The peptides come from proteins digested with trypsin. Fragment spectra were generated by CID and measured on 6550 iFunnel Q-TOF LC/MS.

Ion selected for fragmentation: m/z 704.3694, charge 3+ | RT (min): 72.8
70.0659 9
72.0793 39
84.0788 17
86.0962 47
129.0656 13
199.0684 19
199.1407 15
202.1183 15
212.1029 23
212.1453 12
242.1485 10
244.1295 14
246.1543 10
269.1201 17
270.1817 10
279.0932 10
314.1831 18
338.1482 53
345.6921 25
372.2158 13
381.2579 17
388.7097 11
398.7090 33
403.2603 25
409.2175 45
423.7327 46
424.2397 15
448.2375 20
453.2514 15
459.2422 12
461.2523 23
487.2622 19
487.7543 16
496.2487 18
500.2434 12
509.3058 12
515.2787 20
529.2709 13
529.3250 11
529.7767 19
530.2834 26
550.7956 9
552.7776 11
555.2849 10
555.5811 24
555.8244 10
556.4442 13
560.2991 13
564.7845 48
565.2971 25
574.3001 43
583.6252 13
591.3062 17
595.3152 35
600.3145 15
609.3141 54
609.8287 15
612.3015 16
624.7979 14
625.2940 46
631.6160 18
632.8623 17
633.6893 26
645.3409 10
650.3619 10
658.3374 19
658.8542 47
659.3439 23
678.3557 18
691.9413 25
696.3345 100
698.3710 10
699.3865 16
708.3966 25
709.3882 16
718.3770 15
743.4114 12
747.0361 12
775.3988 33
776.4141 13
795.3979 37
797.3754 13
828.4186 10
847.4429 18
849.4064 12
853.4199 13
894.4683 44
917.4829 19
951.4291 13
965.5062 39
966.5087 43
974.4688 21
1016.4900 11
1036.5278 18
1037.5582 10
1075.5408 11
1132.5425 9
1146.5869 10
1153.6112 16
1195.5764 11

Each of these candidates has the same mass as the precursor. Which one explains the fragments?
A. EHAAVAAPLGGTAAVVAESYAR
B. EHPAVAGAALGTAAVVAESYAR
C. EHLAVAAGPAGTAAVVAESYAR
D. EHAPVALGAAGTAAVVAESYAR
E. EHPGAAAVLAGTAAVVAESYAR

Which one? D, EHAPVALGAAGTAAVVAESYAR. Matched b and y ions by option: 18 for A, 17 for B, 18 for C, 21 for D and 18 for E.

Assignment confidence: 0.99
Matched peaks:
70.0659,imm P
72.0793,imm V
86.0962,imm L/I
129.0656,internal GA
242.1485,internal ALG
244.1295,internal TAA
246.1543,y2+
270.1817,internal AVV
338.1482,b3+
409.2175,y3+
423.7327,b9++
459.2422,b10++
487.7543,b11++
496.2487,y4+
509.3058,internal PVALGA
529.2709,b12-H2O++
560.2991,y11-H2O++
564.7845,b13-H2O++
600.3145,b14-H2O++
609.3141,b14++
625.2940,y5+
658.8542,b15++
696.3345,y6+
698.3710,precursor-H2O+++
699.3865,b16-H2O++
708.3966,b16++
718.3770,b7+
775.3988,b8+
795.3979,y7+
894.4683,y8+
917.4829,b10+
965.5062,y9+
966.5087,y9+ M+1
1036.5278,y10+
1075.5408,b12+
1146.5869,b13+